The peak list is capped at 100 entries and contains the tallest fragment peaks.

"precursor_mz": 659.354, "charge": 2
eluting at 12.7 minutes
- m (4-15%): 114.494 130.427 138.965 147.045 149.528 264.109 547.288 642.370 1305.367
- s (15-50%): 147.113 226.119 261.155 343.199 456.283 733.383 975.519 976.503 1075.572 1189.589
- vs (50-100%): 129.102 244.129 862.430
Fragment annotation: 147.113: y1+ +K | 261.155: y2+ +N | 547.288: y5+ +NTA | 733.383: y7+ +SV | 862.430: y8+ +E | 975.519: y9+ +I | 1189.589: y11+ +DV | 244.129: b2+ +KD | 343.199: b3+ +V | 456.283: b4+ +I | 129.102: y1-H2O+ | 226.119: b2-H2O+
First choice: KDVIESVNTANK, probability 99%
Mods: none
Formula: C55H96N16O21
Share of listed intensity explained: 79%
Bonds covered: 8 of 11
From protein: P-type Ca(2+) transporter (CD630_16370, Q186J2)
Protein positions: 564-575
Protein's organism: Clostridioides difficile
Order not shown by the fragments: S6-V7, N8-A10

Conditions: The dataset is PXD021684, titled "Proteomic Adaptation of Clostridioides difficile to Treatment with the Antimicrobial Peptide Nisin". The biological source of the sample is Clostridioides difficile 630. The sample: strain: 630Δerm; genotype: wild type; material: cells; medium: brain heart infusion; treatment: none (control, before nisin); time: 0 min; extract: membrane fraction; method: Q Exactive, top10 DDA. Digestion protease: trypsin. The spectra were recorded with HCD fragmentation.